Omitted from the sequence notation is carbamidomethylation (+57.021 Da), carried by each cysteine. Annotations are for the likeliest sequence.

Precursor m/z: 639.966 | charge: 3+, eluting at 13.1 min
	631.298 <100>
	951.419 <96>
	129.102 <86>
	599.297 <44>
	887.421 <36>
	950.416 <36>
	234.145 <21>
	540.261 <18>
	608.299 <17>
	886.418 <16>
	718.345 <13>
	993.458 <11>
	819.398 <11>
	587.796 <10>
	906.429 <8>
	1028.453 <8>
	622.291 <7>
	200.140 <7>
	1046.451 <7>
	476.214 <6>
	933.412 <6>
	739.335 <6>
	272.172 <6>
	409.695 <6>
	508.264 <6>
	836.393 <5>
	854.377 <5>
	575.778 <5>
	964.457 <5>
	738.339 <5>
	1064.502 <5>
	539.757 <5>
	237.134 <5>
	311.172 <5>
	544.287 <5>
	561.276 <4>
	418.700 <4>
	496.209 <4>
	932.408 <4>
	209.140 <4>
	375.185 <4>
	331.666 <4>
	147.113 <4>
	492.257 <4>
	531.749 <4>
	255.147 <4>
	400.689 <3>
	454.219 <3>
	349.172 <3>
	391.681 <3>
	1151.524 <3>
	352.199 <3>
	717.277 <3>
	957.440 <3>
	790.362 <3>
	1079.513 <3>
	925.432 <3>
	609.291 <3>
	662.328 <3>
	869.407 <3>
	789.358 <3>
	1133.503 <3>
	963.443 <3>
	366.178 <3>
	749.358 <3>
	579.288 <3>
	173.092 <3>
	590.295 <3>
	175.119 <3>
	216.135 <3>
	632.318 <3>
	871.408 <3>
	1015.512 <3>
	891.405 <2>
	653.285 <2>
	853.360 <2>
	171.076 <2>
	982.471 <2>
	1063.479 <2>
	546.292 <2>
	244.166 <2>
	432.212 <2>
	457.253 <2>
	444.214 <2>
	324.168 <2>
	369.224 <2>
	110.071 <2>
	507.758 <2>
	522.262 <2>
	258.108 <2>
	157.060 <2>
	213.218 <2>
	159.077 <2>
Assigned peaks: 175.119 (y1), 272.172 (y2), 457.253 (y4), 544.287 (y5), 718.345 (y7), 819.398 (y8), 906.429 (y9), 993.458 (y10), 1064.502 (y11), 1151.524 (y12), 237.134 (b2), 324.168 (b3), 492.257 (b5), 579.288 (b6), 925.432 (b10), 255.147 (y2-NH3), 1133.503 (y12-H2O), 789.358 (y17-NH3^2+), 561.276 (b6-H2O), 662.328 (b7-H2O), 331.666 (b7-H2O^2+), 749.358 (b8-H2O), 375.185 (b8-H2O^2+), 836.393 (b9-H2O), 418.700 (b9-H2O^2+), 454.219 (b10-H2O^2+), 209.140 (a2), 110.071 (immonium H)
Possible identities:
- HVSPASTSSASSTSSSNAPR - 0.99
Modifications: none | Monoisotopic mass: 1916.8824 Da | Cleavages seen: 14 of 19 | Taxon: Toxoplasma gondii

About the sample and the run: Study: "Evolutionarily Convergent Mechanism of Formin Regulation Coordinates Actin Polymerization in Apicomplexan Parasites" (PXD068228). Sampled organism(s): Toxoplasma gondii ME49. Sample conditions: strain: ME49; extract: in-gel tryptic digest. The proteins had been digested by trypsin. Acquisition instrument: Orbitrap Eclipse.